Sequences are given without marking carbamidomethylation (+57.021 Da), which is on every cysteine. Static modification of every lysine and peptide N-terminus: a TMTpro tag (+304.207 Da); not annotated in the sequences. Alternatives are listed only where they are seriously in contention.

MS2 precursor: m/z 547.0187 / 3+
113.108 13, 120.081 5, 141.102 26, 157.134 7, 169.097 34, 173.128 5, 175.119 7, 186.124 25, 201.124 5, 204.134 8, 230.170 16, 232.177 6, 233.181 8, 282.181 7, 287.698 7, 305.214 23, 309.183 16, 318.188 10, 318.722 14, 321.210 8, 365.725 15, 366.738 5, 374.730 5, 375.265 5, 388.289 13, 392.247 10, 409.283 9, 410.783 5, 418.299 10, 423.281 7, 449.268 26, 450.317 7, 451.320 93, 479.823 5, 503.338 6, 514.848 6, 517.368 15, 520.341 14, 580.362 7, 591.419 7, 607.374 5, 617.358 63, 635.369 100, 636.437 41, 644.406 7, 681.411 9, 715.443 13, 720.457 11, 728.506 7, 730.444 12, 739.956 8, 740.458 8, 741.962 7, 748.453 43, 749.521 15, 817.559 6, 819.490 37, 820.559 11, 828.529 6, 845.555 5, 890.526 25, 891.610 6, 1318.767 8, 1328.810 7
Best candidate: RTVALLTEK
Confidence: 99%
Modifications: only the fixed ones | Monoisotopic mass: 1638.0325 Da | Bond coverage: 5 of 8 | Protein: Mitochondrial inner membrane m-AAA protease component AFG3L2 (AFG3L2, Q9Y4W6) | Neutral mass: 1638.034 Da
Peak identities:
305.214 intact tag
366.738 b4++
423.281 b5++
451.320 y1
479.823 b6++
580.362 y2
644.406 b3-NH3
681.411 y3
715.443 b4-NH3
817.559 a5
828.529 b5-NH3
845.555 b5

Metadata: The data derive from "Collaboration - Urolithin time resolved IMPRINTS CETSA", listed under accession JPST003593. The sample was obtained from Homo sapiens. HEK293 cells treated, heat-challenged (IMPRINTS-CETSA), soluble proteins digested, TMT16-labelled, pooled and fractionated offline; fractions analysed by LC-MS/MS on a Q Exactive. Sample conditions: strain: HEK293; material: cells; fraction: 18. Enzyme used for proteolysis: trypsin. Fragment spectra were generated by HCD and measured on Q Exactive.